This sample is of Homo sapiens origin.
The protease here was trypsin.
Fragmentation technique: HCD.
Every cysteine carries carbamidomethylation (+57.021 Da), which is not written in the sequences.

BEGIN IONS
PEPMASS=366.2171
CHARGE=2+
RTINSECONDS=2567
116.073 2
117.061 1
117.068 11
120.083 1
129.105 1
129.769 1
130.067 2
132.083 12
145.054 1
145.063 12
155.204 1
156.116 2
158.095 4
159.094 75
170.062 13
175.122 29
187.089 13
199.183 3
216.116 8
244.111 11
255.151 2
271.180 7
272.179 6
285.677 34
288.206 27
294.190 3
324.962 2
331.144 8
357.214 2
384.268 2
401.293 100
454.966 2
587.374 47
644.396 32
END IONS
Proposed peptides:
1. SGWLLR	0.98
PTMs: none
Precursor mass error: +9.6 ppm
Share of listed intensity explained: 86%
Bond coverage: 5 of 5
Species: Homo sapiens
Observed mass: 730.420 Da
What each peak is:
401.293	y(3)
159.094	imm W
587.374	y(4)
285.677	y(4)-NH3 2+
644.396	y(5)
175.122	y(1)
288.206	y(2)
145.063	b(2)
117.068	a(2)
244.111	internal GW
331.144	b(3)
216.116	internal GW-CO
271.180	y(2)-NH3
158.095	y(1)-NH3
294.190	y(4) 2+
384.268	y(3)-NH3
357.214	precursor-H2O 2+